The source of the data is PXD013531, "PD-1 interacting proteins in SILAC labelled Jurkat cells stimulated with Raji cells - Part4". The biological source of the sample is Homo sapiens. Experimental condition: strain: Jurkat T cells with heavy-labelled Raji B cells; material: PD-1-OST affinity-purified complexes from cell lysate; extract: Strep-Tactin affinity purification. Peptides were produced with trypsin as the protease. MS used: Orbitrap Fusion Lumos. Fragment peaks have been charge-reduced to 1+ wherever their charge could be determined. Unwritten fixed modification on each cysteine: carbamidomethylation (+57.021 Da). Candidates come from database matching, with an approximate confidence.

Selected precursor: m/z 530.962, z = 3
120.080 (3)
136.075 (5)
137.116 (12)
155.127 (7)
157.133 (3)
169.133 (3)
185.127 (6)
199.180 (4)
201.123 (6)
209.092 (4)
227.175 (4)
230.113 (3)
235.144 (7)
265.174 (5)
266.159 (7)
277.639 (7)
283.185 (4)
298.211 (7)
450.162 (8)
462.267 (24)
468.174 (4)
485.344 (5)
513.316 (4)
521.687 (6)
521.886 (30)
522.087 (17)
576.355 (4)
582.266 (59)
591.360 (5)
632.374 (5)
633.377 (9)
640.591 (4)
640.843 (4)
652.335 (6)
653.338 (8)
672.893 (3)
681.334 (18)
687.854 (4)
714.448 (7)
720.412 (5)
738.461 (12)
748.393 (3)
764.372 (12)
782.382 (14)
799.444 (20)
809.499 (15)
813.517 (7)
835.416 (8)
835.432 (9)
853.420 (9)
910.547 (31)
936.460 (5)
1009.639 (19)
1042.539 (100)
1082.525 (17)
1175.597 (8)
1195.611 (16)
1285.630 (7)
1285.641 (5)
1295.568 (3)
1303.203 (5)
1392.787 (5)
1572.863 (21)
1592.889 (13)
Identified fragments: 155.127 -> y(1) +K[Label:13C(6)15N(2)]; 283.185 -> y(2) +Q; 738.461 -> y(6); 809.499 -> y(7) +A; 910.547 -> y(8) +T; 582.266 -> b(4); 681.334 -> b(5) +V; 782.382 -> b(6) +T; 853.420 -> b(7) +A; 1082.525 -> b(9) +TQ; 1195.611 -> b(10) +L; 137.116 -> y(1)-H2O; 265.174 -> y(2)-H2O; 266.159 -> y(2)-NH3; 764.372 -> b(6)-H2O; 835.416 -> b(7)-H2O; 936.460 -> b(8)-H2O; 653.338 -> a(5); 136.075 -> imm(Y)
Assignment: YR[Label:13C(6)15N(4)]DHVTATQLIQK[Label:13C(6)15N(2)] - 99%
Modified residues: a heavy SILAC label on R2 and a heavy SILAC label on K13 | Calculated monoisotopic mass: 1589.8645 Da | Bond coverage: 8 of 12 | Species: Homo sapiens | Precursor neutral mass: 1589.864 Da | Stretches of unproven order: Y1-H4, T8-Q9